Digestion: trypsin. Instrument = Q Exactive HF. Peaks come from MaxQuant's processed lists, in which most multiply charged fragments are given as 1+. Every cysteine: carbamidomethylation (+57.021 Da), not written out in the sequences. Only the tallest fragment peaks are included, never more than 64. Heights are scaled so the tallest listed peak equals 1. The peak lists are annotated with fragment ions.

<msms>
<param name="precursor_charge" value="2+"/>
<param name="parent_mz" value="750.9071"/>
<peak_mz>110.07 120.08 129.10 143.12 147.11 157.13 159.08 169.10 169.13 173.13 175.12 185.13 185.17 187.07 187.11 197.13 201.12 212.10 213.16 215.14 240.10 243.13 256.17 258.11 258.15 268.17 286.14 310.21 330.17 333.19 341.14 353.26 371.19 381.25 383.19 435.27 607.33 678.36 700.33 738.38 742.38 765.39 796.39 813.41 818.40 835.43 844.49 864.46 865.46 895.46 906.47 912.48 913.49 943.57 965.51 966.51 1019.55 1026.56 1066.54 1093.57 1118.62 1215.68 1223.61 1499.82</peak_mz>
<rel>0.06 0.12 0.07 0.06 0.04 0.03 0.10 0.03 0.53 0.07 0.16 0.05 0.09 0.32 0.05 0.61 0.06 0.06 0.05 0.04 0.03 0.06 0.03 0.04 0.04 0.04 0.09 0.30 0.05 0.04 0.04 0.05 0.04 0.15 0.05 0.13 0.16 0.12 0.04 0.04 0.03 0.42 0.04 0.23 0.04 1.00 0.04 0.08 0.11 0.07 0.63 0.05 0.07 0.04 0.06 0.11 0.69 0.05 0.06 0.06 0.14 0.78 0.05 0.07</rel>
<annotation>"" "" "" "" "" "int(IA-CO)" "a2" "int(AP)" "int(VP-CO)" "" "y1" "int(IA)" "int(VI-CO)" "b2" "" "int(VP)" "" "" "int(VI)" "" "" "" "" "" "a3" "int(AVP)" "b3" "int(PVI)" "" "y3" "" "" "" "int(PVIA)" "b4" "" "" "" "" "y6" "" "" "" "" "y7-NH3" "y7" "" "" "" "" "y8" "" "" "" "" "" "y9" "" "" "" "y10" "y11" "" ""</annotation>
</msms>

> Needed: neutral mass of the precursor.
Neutral mass: 1499.800 Da; formula: (m/z − 1.00728) × 2.

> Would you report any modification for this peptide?
Modifications to report: none.

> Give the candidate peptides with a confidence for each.
#1 DAVPVIAPLYEASR (99%)

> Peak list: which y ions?
y1, y3, y6, y7, y8, y9, y10 and y11.